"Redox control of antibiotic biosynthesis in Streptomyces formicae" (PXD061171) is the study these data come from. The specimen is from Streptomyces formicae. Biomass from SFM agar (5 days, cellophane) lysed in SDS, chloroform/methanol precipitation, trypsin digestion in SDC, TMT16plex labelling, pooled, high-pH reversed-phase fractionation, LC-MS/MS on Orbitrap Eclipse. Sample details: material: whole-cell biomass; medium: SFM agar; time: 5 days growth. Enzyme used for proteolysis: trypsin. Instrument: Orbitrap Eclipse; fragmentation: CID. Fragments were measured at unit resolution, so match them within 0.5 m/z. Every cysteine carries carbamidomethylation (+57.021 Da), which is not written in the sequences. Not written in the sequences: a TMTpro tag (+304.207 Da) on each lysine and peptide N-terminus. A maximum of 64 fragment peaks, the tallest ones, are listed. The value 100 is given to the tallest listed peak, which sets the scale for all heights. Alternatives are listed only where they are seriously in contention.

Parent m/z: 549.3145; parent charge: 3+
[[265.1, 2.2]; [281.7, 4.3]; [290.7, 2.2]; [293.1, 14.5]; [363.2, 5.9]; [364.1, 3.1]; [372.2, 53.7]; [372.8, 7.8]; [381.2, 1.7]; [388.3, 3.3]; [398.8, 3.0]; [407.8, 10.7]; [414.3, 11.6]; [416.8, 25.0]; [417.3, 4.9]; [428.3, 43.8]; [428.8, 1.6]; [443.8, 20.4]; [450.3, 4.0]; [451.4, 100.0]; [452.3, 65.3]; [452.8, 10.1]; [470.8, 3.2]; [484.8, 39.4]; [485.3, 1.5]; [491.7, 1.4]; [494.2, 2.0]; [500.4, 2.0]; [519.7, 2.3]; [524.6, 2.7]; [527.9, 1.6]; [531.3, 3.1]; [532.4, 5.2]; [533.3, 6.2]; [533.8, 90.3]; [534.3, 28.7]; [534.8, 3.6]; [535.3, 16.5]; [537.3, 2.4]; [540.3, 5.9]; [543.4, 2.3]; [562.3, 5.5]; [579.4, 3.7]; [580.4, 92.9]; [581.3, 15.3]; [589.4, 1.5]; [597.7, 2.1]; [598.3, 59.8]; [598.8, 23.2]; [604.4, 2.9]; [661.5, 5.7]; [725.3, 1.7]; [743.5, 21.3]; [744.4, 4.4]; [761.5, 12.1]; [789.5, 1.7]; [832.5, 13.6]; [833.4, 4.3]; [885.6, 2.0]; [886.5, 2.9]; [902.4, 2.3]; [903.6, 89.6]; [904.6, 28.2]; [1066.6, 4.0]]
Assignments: 451.4 y1, 580.4 y2, 290.7 y2^2, 743.5 y3, 531.3 b2, 761.5 b4, 832.5 b5, 416.8 b5^2, 903.6 b6, 1066.6 b7, 533.8 b7^2, 598.3 b8^2, 562.3 y2-H2O, 372.2 b4-H2O^2 or y3^2, 407.8 y4^2 or b5-H2O^2, 443.8 y5^2 or b6-H2O^2, 581.3 y2 isotope, 744.4 y3 isotope, 833.4 b5 isotope, 904.6 b6 isotope
Peptide call: LLDDAAYEK [near certain]
PTMs: only the fixed ones
Error: -0.2 ppm
Bond coverage: 6 of 8
Protein: Glutamate-1-semialdehyde 2,1-aminomutase (hemL, A0A291QDP8)
Order not shown by the fragments: L1-L2